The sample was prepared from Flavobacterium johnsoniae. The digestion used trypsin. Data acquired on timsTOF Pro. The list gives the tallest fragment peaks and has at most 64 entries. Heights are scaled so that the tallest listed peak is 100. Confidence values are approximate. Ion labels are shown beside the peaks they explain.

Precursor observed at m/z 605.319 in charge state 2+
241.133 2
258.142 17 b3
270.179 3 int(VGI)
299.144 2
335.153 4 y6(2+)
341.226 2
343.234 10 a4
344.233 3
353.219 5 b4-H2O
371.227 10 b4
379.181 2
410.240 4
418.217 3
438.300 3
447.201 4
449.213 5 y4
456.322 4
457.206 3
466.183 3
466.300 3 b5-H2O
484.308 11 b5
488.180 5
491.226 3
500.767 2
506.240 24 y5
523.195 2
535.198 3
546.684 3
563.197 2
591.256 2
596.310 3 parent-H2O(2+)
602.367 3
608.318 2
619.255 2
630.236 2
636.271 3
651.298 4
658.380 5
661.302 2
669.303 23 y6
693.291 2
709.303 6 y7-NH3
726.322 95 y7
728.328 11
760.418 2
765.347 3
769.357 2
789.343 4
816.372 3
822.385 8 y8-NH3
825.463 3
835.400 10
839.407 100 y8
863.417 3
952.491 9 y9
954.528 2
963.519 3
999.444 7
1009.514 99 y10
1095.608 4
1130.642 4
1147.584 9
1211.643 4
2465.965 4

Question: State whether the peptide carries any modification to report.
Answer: No.

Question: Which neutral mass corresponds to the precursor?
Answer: Applying (m/z − 1.00728) × 2 yields 1208.623 Da.

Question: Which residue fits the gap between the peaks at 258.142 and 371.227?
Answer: Here the gap is 113.085, a match for leucine or isoleucine (L/I) with its residue mass of 113.084.

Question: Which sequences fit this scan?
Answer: TVGIIGYGNMGK - 0.99

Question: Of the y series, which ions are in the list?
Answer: y4, y5, y6, y7, y8, y9 and y10.

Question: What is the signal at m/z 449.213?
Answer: It is y4 at m/z 449.213: the last 4 residues (NMGK), charge 1+.